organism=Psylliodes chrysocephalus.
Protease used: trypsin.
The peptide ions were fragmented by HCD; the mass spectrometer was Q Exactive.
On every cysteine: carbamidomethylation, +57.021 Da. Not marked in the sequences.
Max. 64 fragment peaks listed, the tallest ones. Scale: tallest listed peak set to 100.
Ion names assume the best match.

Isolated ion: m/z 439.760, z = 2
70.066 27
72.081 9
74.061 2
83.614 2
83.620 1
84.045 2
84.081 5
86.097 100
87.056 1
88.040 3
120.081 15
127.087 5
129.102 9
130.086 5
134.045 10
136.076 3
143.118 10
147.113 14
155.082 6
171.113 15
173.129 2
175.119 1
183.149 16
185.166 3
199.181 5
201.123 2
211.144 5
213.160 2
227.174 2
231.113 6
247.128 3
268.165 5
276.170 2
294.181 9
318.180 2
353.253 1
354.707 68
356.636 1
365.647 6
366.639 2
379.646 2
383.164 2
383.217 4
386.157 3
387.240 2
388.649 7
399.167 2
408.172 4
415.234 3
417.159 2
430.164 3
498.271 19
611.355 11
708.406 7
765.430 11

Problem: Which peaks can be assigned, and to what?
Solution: y1 at 147.113, y2 at 294.181, y4 at 498.271, y5 at 611.355, y6 at 708.406, y6++ at 354.707, y7 at 765.430, y7++ at 383.217, b2 at 171.113, b3 at 268.165, y1-H2O at 129.102, y1-NH3 at 130.086, y2-H2O at 276.170, a2 at 143.118, int GP-CO at 127.087, int GP at 155.082, int PL-CO at 183.149, int PL at 211.144, int LGF at 318.180, int PLGF at 415.234, imm P at 70.066, imm K-NH3 at 84.081, imm L/I at 86.097, imm F at 120.081

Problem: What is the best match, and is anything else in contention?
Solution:
- LGPLGFFK (very high, 99%)